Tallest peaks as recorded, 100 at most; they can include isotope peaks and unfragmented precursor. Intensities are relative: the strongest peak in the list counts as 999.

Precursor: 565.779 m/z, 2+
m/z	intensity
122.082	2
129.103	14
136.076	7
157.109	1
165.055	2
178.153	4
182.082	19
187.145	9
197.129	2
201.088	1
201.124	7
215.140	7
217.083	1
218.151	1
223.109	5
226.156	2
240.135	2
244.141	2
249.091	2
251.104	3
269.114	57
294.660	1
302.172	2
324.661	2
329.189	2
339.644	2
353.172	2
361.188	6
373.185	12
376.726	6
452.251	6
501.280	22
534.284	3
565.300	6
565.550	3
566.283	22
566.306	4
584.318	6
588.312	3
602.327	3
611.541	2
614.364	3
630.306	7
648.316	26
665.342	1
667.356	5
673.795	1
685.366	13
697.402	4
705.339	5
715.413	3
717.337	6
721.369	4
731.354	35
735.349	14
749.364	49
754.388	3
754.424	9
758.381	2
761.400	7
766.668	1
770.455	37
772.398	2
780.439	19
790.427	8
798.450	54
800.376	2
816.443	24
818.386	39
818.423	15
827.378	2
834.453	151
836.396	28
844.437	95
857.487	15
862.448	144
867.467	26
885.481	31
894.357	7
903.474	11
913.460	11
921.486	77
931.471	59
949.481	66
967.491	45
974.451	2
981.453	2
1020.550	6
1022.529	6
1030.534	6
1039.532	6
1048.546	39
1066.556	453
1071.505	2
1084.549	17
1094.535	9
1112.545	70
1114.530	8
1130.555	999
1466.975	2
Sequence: RSEKM[+15.9949]TLSY (confidence 0.99)
Calculated monoisotopic mass: 1129.5438 Da
Matched intensity: 64%
Bonds covered: 8 of 8
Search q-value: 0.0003
Protein: Nuclear protein AMMECR1 (AMMECR1, Q9Y4X0)
Protein positions: 298-306
Measured neutral mass: 1129.543 Da
Peaks accounted for:
mz,ion
182.082,y1 +Y
269.114,y2 +S
758.381,y6
974.451,y8 +SE
244.141,b2 +RS
373.185,b3 +E
501.280,b4 +K
648.316,b5 +M[+15.9949]
324.661,b5 2+
749.364,b6 +T
862.448,b7 +L
949.481,b8 +S
251.104,y2-H2O
566.283,y5-CH4SO
584.318,b5-CH4SO
630.306,b5-H2O
685.366,b6-CH4SO
731.354,b6-H2O
798.450,b7-CH4SO
844.437,b7-H2O
885.481,b8-CH4SO
931.471,b8-H2O
721.369,a6
834.453,a7
921.486,a8
1130.555,prec
302.172,int. TLS
136.076,immonium Y

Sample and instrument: The sample was taken from Homo sapiens. HLA class I complexes immunoprecipitated with W6/32 antibody, eluted with acetic acid, peptides separated on ProSwift RP-1S into two pooled fractions (even/odd), label-free, Orbitrap Fusion Lumos. Sample details: strain: HCT116; material: colon cancer cells. The peptides went into the measurement without being digested by a protease. The instrument was Orbitrap Fusion Lumos.